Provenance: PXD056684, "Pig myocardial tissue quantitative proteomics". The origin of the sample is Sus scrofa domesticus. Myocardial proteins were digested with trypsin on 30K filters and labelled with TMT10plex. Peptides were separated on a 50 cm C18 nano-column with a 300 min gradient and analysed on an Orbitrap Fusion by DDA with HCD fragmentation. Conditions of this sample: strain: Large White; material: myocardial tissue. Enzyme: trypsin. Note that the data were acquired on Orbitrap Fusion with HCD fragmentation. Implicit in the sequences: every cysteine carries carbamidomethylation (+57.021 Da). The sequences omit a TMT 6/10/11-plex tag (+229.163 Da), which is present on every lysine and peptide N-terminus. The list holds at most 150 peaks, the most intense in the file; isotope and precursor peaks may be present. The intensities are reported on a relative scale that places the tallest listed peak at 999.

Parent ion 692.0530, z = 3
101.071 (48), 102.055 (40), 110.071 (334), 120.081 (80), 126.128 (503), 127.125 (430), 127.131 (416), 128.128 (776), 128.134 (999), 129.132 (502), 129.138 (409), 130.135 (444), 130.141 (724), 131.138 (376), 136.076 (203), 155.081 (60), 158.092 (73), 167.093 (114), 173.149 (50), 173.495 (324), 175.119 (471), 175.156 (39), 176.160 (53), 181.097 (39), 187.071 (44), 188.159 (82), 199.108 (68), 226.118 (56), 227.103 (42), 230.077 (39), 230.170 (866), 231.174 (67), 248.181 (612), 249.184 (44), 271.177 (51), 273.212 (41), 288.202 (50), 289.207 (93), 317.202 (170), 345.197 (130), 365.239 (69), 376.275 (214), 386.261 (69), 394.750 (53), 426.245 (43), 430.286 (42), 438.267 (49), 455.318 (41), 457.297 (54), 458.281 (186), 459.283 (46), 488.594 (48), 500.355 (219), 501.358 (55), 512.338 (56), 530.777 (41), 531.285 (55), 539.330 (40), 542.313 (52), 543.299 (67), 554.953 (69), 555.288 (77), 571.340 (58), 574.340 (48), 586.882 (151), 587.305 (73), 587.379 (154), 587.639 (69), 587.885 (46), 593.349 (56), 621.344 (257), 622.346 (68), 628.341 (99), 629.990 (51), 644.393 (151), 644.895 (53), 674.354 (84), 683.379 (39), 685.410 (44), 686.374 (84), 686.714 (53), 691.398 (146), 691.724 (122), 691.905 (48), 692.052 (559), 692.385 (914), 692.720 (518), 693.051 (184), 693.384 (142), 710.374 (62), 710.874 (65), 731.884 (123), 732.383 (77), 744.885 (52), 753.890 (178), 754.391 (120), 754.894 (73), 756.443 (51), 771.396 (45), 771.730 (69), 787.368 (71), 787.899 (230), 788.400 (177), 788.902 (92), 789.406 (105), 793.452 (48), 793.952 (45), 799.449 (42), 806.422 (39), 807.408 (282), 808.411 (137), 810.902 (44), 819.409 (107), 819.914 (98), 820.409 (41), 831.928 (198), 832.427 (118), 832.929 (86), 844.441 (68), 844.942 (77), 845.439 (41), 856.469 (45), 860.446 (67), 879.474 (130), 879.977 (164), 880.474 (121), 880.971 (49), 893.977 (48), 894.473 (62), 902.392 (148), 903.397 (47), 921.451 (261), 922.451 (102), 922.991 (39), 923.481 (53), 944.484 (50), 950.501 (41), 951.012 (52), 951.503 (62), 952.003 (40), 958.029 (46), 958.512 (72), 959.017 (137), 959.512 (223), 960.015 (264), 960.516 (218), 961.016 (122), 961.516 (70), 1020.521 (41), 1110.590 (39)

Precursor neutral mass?
2073.137 Da, from (m/z − 1.00728) × 3.

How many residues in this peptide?
A total of 14 residues.

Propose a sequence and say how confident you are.
1) SPEEDDVTKDIVLR (prob. 99%)

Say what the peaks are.
| m/z | ion |
|---|---|
| 102.06 | imm. E |
| 126.13 | reporter |
| 127.13 | reporter |
| 127.13 | reporter |
| 128.13 | reporter |
| 128.13 | reporter |
| 129.13 | reporter |
| 129.14 | reporter |
| 130.14 | reporter |
| 130.14 | reporter |
| 131.14 | reporter |
| 158.09 | y1-NH3+ |
| 175.12 | y1+ |
| 230.17 | cleaved tag |
| 231.17 | cleaved tag iso1 |
| 271.18 | y2-NH3+ |
| 288.20 | y2+ |
| 289.21 | a1+ |
| 317.20 | b1+ |
| 386.26 | a2+ |
| 500.36 | y4+ |
| 501.36 | y4+ iso1 |
| 543.30 | b3+ |
| 574.34 | int TKD |
| 586.88 | y8++ |
| 587.38 | y8++ iso1 |
| 587.89 | y8++ iso2 |
| 644.39 | y9++ |
| 644.90 | y9++ iso1 |
| 686.37 | p-NH3+++ |
| 686.71 | p-NH3+++ iso1 |
| 692.05 | p+++ |
| 692.39 | p+++ iso1 |
| 692.72 | p+++ iso2 |
| 693.05 | p+++ iso3 |
| 787.37 | b5+ |
| 787.90 | b10++ |
| 788.40 | b10++ iso1 |
| 788.90 | b10++ iso2 |
| 789.41 | b10++ iso3 |
| 844.44 | b11++ |
| 844.94 | b11++ iso1 |
| 845.44 | b11++ iso2 |
| 879.47 | y13++ |
| 879.98 | y13++ iso1 |
| 880.47 | y13++ iso2 |
| 880.97 | y13++ iso3 |
| 893.98 | b12++ |
| 894.47 | b12++ iso1 |
| 902.39 | b6+ |
| 903.40 | b6+ iso1 |

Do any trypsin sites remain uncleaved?
1, C-terminal to K9.

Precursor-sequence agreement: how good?
Since the calculated m/z is 692.0526, the error works out to +0.6 ppm.

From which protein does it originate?
Wolframin (A0A8D1VJA9), residues 828 to 841 (not unique: other genes encoding it, 29).

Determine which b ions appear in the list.
b1, b3, b5, b6, b10, b11 and b12.